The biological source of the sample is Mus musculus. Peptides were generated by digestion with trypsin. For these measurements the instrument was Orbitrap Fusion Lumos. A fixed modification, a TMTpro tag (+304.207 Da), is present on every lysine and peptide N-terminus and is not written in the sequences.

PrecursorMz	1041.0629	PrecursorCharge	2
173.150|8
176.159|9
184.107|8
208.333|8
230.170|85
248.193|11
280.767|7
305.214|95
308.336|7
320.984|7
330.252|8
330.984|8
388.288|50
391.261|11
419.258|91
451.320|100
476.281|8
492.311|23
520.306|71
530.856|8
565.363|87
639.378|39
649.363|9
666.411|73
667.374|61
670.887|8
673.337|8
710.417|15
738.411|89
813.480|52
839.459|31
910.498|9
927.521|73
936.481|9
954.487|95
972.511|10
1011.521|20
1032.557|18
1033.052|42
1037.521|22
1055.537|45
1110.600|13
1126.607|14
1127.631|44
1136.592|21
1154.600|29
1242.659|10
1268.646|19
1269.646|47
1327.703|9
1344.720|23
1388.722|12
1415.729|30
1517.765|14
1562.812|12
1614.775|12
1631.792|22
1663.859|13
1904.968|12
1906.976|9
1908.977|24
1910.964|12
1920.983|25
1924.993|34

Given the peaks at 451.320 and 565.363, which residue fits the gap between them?
For a gap of 114.043, the match is asparagine (N), with residue mass 114.043.

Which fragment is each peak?
305.214 → whole tag
391.261 → a_1
419.258 → b_1
451.320 → y_1
492.311 → a_2
520.306 → b_2
565.363 → y_2
639.378 → a_3
649.363 → b_3-18
666.411 → y_3
667.374 → b_3
710.417 → a_4
738.411 → b_4
813.480 → y_4
839.459 → b_5
910.498 → y_5-17
927.521 → y_5
936.481 → b_6-18
954.487 → b_6
1032.557 → p-17(2+)
1033.052 → p-17(2+) 13C
1037.521 → b_7-18
1055.537 → b_7
1126.607 → a_8
1127.631 → y_7
1136.592 → b_8-18
1154.600 → b_8
1242.659 → y_8
1268.646 → b_9

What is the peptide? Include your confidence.
1) NTFATDTVNFTNK | almost certain

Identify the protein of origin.
Protein phosphatase 1 regulatory subunit 3A (Ppp1r3a, Q99MR9), residues 337 to 349.

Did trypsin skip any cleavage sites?
No, none.

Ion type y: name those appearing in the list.
y1, y2, y3, y4, y5, y7 and y8.

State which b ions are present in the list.
b1, b2, b3, b4, b5, b6, b7, b8 and b9.